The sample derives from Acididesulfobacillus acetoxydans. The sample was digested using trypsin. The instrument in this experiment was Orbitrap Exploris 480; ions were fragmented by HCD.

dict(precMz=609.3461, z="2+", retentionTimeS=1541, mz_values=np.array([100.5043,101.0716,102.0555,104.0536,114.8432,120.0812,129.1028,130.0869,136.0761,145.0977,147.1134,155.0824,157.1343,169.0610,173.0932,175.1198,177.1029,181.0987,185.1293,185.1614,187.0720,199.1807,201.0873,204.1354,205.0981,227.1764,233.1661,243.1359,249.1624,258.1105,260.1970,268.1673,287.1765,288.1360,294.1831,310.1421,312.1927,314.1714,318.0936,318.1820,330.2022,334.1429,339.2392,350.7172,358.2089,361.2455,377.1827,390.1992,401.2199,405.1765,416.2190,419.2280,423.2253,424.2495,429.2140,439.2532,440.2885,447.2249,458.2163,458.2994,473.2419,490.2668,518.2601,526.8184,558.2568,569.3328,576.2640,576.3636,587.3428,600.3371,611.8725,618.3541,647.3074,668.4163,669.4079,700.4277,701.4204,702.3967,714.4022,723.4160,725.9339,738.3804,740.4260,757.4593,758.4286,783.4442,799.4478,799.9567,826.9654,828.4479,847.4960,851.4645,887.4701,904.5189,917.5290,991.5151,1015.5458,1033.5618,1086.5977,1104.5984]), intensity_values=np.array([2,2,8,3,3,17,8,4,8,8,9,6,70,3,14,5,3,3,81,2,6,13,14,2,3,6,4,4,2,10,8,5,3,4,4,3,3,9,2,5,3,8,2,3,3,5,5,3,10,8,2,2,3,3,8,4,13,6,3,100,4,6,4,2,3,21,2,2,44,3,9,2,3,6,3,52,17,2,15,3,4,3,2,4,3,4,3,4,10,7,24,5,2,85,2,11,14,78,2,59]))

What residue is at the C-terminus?
K, that is, lysine.

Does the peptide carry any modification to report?
The answer is no.

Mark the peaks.
147.1134 y1
260.1970 y2
361.2455 y3
458.2994 y4
587.3428 y5
700.4277 y6
350.7172 y6^2+
847.4960 y7
424.2495 y7^2+
904.5189 y8
1033.5618 y9
1104.5984 y10
185.1293 b2
314.1714 b3
518.2601 b5
129.1028 y1-H2O
130.0869 y1-NH3
440.2885 y4-H2O
569.3328 y5-H2O
1015.5458 y9-H2O
1086.5977 y10-H2O
157.1343 a2
490.2668 a5
600.3371 p-H2O^2+
169.0610 int. EG-H2O
173.0932 int. AE-CO
177.1029 int. GF-CO
187.0720 int. EG
201.0873 int. AE
205.0981 int. GF
243.1359 int. IE
258.1105 int. AEG
294.1831 int. PTL-H2O
312.1927 int. PTL
318.1820 int. GFI
334.1429 int. EGF
405.1765 int. AEGF
447.2249 int. EGFI
102.0555 imm. E
120.0812 imm. F

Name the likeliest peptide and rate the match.
* IAEGFIEPTLK, near certain, 99%

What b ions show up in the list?
b2, b3 and b5.

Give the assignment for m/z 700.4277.
The peak at m/z 700.4277 is the ion y6, which here means the last 6 residues (IEPTLK), charge 1+.

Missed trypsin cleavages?
No missed sites.

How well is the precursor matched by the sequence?
Using the theoretical m/z of 609.3424, one obtains an error of +6.0 ppm.